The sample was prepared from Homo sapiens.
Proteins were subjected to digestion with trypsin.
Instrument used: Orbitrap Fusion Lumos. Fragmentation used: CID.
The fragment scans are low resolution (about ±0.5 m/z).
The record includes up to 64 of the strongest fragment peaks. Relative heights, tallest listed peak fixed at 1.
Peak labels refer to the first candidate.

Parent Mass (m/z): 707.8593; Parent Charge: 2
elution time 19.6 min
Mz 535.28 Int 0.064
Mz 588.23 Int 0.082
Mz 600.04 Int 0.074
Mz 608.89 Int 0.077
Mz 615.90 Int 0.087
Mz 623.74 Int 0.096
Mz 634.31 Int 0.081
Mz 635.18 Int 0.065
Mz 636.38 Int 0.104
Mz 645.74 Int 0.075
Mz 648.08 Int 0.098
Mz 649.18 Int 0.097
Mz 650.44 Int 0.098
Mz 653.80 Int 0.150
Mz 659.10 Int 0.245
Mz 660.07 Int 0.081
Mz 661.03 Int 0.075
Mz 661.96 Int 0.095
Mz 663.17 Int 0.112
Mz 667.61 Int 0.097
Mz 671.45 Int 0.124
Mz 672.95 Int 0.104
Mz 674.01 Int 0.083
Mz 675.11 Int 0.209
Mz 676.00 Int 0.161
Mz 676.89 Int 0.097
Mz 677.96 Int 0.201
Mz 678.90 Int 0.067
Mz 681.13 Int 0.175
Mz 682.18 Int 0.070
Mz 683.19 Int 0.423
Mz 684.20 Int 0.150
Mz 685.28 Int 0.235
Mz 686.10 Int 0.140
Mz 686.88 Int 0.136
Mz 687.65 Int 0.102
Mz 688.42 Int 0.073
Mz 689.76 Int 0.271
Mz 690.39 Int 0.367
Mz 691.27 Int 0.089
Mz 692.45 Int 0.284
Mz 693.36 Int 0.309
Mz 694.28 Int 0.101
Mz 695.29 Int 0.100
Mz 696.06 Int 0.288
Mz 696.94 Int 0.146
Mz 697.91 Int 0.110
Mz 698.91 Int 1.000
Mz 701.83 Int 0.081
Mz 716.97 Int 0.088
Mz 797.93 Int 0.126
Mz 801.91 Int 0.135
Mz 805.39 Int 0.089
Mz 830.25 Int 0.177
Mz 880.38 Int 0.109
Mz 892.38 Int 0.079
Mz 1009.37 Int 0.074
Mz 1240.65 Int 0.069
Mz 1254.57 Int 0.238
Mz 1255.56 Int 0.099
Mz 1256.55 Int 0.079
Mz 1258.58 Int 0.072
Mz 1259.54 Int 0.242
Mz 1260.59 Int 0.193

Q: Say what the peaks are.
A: 880.38 = y9, 1009.37 = y10, 535.28 = b2, 663.17 = b3, 892.38 = b6, 1240.65 = b10, 692.45 = a4, 698.91 = precursor-H2O²⁺

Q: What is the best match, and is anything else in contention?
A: (+304.21)-TEQGTASSSSR
P(correct): 0.98

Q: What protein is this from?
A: Isoform 2 of Extracellular matrix organizing protein FRAS1 (FRAS1, Q86XX4-2), residues 2591 to 2601.

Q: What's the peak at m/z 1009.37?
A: What appears at m/z 1009.37 is y10, namely the last 10 residues (EQGTASSSSR), charge 1+.

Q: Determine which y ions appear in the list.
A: y9 and y10.